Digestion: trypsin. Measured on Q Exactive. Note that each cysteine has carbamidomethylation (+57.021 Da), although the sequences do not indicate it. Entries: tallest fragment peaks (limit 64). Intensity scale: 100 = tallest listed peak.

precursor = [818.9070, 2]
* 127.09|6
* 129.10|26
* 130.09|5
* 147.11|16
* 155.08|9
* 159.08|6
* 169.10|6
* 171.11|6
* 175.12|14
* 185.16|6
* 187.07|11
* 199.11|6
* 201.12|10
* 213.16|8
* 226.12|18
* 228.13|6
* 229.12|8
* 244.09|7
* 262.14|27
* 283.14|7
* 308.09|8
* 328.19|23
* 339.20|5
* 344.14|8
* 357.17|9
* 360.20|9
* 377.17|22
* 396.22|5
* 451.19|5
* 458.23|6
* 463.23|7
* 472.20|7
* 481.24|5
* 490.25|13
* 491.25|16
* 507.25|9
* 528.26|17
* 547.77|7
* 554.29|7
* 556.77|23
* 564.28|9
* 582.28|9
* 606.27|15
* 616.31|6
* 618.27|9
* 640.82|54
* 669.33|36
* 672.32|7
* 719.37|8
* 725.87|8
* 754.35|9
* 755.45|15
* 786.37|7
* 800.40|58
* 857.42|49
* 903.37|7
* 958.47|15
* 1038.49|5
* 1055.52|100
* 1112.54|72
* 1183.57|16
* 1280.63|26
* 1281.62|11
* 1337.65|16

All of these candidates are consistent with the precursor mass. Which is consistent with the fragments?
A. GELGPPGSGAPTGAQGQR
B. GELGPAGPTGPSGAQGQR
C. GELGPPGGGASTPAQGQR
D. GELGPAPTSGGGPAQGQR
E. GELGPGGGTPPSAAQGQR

Candidate B. Matches among the b and y ions: 11 for A, 19 for B, 11 for C, 12 for D and 10 for E.

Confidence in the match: confident, 99%
Matched peaks: y1 +R (175.12) | y3 +GQ (360.20) | y6 +GAQ (616.31) | y8 +PS (800.40) | y9 +G (857.42) | y10 +T (958.47) | y11 +P (1055.52) | y11++ (528.26) | y12 +G (1112.54) | y12++ (556.77) | y13 +A (1183.57) | y14 +P (1280.63) | y14++ (640.82) | y15 +G (1337.65) | y15++ (669.33) | y16++ +L (725.87) | b2 +GE (187.07) | b4 +LG (357.17) | b7 +PAG (582.28) | y11-NH3 (1038.49) | y12-H2O++ (547.77) | b6-H2O (507.25) | b7-H2O (564.28) | a2 (159.08) | a7 (554.29) | internal-GP-CO (127.09) | internal-GP (155.08) | internal-PA (169.10) | internal-LG (171.11) | internal-PT (199.11) | internal-GPA (226.12) | internal-GPAG (283.14) | internal-LGPA (339.20) | internal-PAGPTG (481.24)